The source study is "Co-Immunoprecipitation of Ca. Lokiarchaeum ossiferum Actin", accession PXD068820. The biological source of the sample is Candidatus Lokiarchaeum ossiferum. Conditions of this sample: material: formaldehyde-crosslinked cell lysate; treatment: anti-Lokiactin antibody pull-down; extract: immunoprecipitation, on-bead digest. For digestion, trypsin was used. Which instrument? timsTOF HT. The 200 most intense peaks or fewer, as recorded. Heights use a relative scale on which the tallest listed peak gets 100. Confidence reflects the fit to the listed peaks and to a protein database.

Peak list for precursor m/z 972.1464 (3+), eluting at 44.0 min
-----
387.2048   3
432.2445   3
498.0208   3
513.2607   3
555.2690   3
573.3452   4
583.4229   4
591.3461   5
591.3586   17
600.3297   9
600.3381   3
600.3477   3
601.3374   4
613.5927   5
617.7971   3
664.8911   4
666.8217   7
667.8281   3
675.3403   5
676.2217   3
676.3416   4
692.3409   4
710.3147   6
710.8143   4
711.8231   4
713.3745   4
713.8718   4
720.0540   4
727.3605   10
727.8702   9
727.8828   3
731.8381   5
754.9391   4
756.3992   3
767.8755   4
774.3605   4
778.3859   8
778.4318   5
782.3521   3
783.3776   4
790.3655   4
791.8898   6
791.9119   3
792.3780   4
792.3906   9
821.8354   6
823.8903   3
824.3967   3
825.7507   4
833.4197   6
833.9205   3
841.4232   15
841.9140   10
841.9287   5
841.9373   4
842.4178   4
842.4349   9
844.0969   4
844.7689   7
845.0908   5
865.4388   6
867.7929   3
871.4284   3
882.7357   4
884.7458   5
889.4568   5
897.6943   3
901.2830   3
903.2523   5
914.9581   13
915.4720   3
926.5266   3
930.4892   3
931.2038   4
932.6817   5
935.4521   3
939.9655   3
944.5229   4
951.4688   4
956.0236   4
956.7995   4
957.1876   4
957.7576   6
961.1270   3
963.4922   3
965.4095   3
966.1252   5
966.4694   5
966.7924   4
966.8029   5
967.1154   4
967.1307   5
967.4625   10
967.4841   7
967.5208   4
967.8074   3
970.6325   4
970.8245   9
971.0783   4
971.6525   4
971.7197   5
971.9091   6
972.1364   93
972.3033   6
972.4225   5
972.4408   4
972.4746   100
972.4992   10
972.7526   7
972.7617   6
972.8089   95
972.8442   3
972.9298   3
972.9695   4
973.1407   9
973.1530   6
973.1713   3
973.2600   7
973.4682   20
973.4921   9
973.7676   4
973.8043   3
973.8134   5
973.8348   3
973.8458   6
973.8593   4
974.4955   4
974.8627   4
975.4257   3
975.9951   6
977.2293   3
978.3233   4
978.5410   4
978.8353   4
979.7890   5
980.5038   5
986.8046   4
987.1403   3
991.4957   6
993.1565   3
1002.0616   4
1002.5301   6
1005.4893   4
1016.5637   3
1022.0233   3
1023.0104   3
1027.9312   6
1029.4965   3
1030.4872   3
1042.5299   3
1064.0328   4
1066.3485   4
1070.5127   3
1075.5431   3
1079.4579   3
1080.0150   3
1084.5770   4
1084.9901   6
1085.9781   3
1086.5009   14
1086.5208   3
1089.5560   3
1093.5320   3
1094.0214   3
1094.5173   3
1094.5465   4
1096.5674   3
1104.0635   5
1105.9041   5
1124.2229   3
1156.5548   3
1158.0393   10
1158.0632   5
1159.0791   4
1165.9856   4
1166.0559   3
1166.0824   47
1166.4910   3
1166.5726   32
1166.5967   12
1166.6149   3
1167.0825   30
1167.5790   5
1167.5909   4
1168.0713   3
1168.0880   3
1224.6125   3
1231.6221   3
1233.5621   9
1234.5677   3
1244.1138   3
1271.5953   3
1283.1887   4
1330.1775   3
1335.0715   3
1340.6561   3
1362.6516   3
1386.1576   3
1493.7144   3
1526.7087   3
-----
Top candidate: LPTQDRETVDLNAEVFDNQEPAGEVK, about even
Peak annotations: y4 = 432.24, b5 = 555.27, y6 = 600.33, y6 isotope = 601.34, y12 2+ = 666.82, b13 2+ = 727.36, b14-NH3 2+ = 783.38, b14 2+ = 791.89, b14 2+ isotope = 792.39, y15 2+ = 823.89, y15 2+ isotope = 824.40, b15 2+ = 841.42, b15 2+ isotope = 841.93, b15 2+ 2nd isotope = 842.43, y16-H2O 2+ = 871.43, b16 2+ = 914.96, parent-H2O 3+ = 966.13, parent 3+ = 972.14, b18 2+ = 1029.50, b19-NH3 2+ = 1084.99, y10 = 1086.50, b19 2+ = 1093.53, b20 2+ = 1158.04, y11 = 1233.56, y11 isotope = 1234.57